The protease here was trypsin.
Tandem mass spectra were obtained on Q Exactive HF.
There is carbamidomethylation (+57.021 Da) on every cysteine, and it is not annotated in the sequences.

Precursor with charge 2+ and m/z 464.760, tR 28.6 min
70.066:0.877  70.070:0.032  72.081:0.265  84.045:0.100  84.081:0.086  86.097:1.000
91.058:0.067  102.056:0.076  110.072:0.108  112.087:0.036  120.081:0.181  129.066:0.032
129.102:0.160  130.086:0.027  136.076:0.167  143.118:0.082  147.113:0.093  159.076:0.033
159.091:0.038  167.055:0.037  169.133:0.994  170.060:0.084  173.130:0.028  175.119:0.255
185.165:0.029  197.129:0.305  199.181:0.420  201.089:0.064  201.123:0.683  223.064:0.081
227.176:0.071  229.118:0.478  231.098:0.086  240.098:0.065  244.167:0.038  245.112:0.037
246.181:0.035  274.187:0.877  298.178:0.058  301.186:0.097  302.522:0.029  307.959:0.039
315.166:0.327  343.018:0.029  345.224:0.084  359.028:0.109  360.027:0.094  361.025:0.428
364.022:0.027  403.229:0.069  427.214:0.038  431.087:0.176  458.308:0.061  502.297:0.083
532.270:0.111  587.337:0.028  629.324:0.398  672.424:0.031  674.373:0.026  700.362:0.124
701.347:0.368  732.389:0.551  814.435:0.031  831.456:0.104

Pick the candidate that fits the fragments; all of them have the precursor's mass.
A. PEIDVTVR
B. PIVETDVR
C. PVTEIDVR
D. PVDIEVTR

It is C, PVTEIDVR.

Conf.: 0.95
Annotated peaks: 70.066 imm. P | 72.081 imm. V | 84.045 imm. E-H2O | 86.097 imm. L/I | 102.056 imm. E | 112.087 imm. R-NH3 | 169.133 a2 | 173.130 int. VT-CO | 175.119 y1 | 197.129 b2 | 201.123 int. VT | 229.118 int. ID | 231.098 int. TE | 274.187 y2 | 298.178 b3 | 427.214 b4 | 502.297 y4 | 732.389 y6 | 814.435 y7-NH3 | 831.456 y7